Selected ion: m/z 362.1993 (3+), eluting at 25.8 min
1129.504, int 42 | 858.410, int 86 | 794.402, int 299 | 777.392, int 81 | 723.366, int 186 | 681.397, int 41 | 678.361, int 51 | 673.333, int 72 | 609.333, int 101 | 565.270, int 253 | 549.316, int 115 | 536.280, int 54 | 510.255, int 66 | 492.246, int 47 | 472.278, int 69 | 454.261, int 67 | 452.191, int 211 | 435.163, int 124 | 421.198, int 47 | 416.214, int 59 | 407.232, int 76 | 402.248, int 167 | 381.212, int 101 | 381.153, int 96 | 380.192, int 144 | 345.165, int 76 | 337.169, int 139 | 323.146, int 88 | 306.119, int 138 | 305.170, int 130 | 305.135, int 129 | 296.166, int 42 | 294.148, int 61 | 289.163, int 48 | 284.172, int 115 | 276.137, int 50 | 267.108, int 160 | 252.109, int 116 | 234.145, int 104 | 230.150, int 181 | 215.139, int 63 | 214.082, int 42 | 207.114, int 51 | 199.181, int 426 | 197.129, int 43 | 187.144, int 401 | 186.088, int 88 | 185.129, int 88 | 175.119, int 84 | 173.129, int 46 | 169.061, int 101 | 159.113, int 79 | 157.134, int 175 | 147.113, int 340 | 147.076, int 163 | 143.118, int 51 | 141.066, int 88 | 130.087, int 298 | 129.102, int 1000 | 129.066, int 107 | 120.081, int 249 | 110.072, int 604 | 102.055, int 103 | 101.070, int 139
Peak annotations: 129.102 = y1-H2O, 110.072 = immonium H, 199.181 = a2, 147.113 = y1, 130.087 = y1-NH3, 452.191 = int. ANHE, 230.150 = y2-CH4SO, 380.192 = int. HEI, 337.169 = y5++, 305.170 = y5-CH4SO++, 549.316 = b5, 102.055 = immonium E, 609.333 = y5-CH4SO, 381.153 = int. NHE, 323.146 = int. ANH, 858.410 = y7, 407.232 = y3, 673.333 = y5, 472.278 = y4-CH4SO, 294.148 = y2, 536.280 = y4, 678.361 = b6, 276.137 = y2-H2O, 421.198 = y7-NH3++
Candidate: LIANHEIM(ox)K
Assignment confidence: firm, 99%
Formula: C47H81N13O14S
Precursor error: +1.3 ppm
Share of listed intensity explained: 50%
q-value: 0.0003
Precursor neutral mass: 1083.576 Da

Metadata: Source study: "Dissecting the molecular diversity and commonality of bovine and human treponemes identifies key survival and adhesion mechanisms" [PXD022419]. Sample details: organism: Treponema pedis; material: cell pellet. Proteins were proteolysed with trypsin. Instrument used: Q Exactive.